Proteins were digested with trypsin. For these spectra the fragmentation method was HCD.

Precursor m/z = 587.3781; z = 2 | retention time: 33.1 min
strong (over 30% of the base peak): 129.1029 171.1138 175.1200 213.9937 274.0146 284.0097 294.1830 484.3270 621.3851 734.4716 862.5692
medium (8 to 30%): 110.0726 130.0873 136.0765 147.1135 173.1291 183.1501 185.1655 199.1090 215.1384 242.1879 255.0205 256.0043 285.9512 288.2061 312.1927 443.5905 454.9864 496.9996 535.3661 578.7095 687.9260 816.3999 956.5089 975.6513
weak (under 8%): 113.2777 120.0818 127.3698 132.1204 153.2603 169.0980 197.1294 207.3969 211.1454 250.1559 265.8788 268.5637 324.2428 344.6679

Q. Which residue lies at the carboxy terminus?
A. Arginine (R).

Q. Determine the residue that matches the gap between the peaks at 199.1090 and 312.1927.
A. gap=113.0837; residue=leucine or isoleucine (L/I); residue mass=113.0841

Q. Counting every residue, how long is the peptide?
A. It contains 10 residues.

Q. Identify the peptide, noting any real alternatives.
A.
1) TPLKIHPLVR (confident, 99%)

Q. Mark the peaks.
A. 175.12 is y1 +R, 484.33 is y4 +PLV, 621.39 is y5 +H, 734.47 is y6 +I, 862.57 is y7 +K, 975.65 is y8 +L, 199.11 is b2 +TP, 312.19 is b3 +L, 294.18 is b3-H2O, 535.37 is b5-H2O, 171.11 is a2, 183.15 is internal-PL-CO, 211.15 is internal-PL, 242.19 is internal-LK, 110.07 is immonium H

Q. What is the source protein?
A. Metastasis-associated protein MTA2 (MTA2, O94776), residues 505 to 514.

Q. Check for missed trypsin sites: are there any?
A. The peptide has 1, after K4.

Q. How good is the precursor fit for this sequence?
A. Since the calculated m/z is 587.3770, the error works out to +1.9 ppm.